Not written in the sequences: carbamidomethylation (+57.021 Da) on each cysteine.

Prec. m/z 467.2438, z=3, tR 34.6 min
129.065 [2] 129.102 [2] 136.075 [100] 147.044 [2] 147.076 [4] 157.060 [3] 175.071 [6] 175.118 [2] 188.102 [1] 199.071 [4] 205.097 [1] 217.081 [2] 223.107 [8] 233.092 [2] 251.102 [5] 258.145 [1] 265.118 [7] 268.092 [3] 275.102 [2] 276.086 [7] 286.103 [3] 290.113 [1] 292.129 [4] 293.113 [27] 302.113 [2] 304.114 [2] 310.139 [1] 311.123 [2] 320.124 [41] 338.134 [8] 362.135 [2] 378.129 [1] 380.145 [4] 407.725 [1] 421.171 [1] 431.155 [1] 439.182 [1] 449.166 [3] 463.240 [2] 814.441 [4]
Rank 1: NTAGIEPEDVAKR
Estimated probability: 60%
Competing matches: none
Peak annotations: 175.12 (y1), 188.10 (a2), 199.07 (b2-NH3), 407.73 (y7^2), 463.24 (y8-H2O^2), 814.44 (y7)

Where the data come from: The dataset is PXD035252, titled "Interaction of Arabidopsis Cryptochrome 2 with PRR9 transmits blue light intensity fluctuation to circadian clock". Taxonomy: Arabidopsis thaliana. Experimental condition: genotype: PRR9:PRR9-GFP transgenic; material: seedlings; treatment: blue light 40 µmol m-2 s-1; time: 5 h blue light from ZT0 (ZT5); medium: MS medium with 3% sucrose; extract: GFP-Trap immunoprecipitation of PRR9-GFP, on-bead trypsin digest. The protease used was trypsin. The peptide ions were fragmented by HCD; the mass spectrometer was Orbitrap Fusion Lumos.